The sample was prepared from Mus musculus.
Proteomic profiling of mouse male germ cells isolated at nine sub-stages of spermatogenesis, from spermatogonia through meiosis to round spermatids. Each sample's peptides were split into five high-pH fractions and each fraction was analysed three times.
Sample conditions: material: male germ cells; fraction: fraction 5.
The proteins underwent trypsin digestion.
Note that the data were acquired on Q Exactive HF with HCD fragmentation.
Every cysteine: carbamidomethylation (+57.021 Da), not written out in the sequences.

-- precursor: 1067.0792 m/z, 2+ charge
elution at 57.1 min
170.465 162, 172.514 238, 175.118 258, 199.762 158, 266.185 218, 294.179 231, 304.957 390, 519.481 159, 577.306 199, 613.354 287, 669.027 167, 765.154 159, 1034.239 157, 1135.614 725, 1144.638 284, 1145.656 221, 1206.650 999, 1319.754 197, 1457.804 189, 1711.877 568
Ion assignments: y1 = 175.118, internal PPV = 294.179, internal PASHIA = 577.306, y5 = 613.354, y10 = 1135.614, y11 = 1206.650, y12 = 1319.754
Assignment: AGPPVPASHIAPTPVQPPMIR [good]
Formula: C97H157N27O25S
Calculated mass: 2132.1565 Da
Mass error: -5.9 ppm
Share of listed intensity explained: 49%
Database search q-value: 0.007
Measured neutral mass: 2132.144 Da
Order not shown by the fragments: A1-H9, P12-Q16, P17-I20